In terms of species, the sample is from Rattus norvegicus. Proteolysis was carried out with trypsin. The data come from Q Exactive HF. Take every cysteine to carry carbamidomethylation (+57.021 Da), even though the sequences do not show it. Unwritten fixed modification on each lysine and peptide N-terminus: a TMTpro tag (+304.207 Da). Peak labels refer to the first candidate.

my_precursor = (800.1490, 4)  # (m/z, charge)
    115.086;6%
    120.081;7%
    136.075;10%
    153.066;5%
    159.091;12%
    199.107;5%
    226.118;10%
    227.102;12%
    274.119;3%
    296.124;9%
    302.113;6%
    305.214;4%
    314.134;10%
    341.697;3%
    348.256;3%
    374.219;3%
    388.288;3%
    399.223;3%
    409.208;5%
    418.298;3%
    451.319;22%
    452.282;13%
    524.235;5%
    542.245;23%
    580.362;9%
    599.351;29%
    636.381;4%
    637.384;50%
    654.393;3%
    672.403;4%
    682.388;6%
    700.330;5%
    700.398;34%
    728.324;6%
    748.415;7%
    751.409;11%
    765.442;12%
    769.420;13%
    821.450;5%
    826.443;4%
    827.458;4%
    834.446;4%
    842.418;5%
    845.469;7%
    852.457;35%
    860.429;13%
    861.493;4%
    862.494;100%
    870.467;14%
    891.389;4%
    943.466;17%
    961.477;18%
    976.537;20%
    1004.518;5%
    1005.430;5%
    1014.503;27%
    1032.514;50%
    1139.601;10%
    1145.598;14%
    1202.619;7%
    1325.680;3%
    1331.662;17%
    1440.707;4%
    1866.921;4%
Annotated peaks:
y1 +K: 451.319
y2 +E: 580.362
y3 +G: 637.384
y4 +Q: 765.442
y5 +P: 862.494
y6 +N: 976.537
y7 +Y: 1139.601
y8 +W: 1325.680
y9 +D: 1440.707
y13: 1866.921
b1 +F: 452.282
b2 +F: 599.351
b3 +T: 700.398
b4 +C: 860.429
b5 +T: 961.477
b6 +A: 1032.514
b7 +I: 1145.598
b8 +G: 1202.619
b9 +E: 1331.662
y4-NH3: 748.415
y4-H2O++: 374.219
y5-NH3: 845.469
b3-H2O: 682.388
b4-H2O: 842.418
b5-H2O: 943.466
b6-H2O: 1014.503
a3: 672.403
a6: 1004.518
int. EP-CO: 199.107
int. PQ: 226.118
int. EP: 227.102
int. DW-CO: 274.119
int. PES-H2O: 296.124
int. DW: 302.113
int. PES: 314.134
int. PESID: 542.245
int. PESIDW: 728.324
imm(F): 120.081
imm(Y): 136.075
imm(W): 159.091
whole tag: 305.214
Proposed peptide: FFTCTAIGEPESIDWYNPQGEK
How sure: 99%
Modified residues: only the fixed ones
Explained intensity: 81%
Bonds covered: 18 of 21
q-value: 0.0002
From protein: Neural cell adhesion molecule 2 (Ncam2, Q6RKB3)
Location: 39-60
Protein's organism: Rattus norvegicus
Neutral mass: 3196.567 Da
Order not fixed by the main ion series: P10-I13